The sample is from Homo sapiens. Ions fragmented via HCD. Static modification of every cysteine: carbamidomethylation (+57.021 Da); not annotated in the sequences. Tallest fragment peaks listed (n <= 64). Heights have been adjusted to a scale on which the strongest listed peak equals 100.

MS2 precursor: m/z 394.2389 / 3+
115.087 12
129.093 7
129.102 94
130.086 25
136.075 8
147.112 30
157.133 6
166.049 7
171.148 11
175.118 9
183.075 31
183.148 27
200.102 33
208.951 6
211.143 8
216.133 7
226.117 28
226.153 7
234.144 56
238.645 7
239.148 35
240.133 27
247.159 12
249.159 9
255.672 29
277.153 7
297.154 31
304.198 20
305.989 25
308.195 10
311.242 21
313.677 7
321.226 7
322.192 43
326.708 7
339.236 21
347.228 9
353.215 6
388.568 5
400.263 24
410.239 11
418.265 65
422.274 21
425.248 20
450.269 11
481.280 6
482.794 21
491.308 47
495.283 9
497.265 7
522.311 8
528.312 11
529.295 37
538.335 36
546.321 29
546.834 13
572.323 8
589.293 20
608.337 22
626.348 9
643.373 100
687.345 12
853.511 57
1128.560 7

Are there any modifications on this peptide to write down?
No, none.

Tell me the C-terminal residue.
Lysine (K).

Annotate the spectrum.
m/z 147.11: y1 +K
m/z 234.14: y2 +S
m/z 347.23: y3 +L
m/z 418.27: y4 +A
m/z 546.32: y5 +Q
m/z 643.37: y6 +P
m/z 322.19: y6²⁺
m/z 853.51: y8 +PL
m/z 491.31: y9²⁺ +K
m/z 200.10: b2 +AQ
m/z 425.25: b4 +KP
m/z 538.34: b5 +L
m/z 129.10: y1-H2O
m/z 130.09: y1-NH3
m/z 216.13: y2-H2O
m/z 528.31: y5-H2O
m/z 529.30: y5-NH3
m/z 626.35: y6-NH3
m/z 313.68: y6-NH3²⁺
m/z 482.79: y9-NH3²⁺
m/z 183.08: b2-NH3
m/z 388.57: prec-NH3³⁺
m/z 183.15: int PL-CO
m/z 211.14: int PL
m/z 226.12: int PQ
m/z 226.15: int KP
m/z 297.15: int PQA
m/z 308.20: int PLP
m/z 339.24: int KPL
m/z 410.24: int LPQA

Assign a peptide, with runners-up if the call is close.
AQKPLPQALSK
ID confidence: 99%
Alternative assignments: n/a

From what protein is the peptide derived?
Exosome complex component 10 (EXOSC10, Q01780), residues 208 to 218.

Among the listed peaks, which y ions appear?
y1, y2, y3, y4, y5, y6, y8 and y9.

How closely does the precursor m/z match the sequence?
The theoretical m/z is 394.2398, which gives an error of -2.3 ppm.

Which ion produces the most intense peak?
mz=643.373; ion=y6; description=the last 6 residues (PQALSK), charge 1+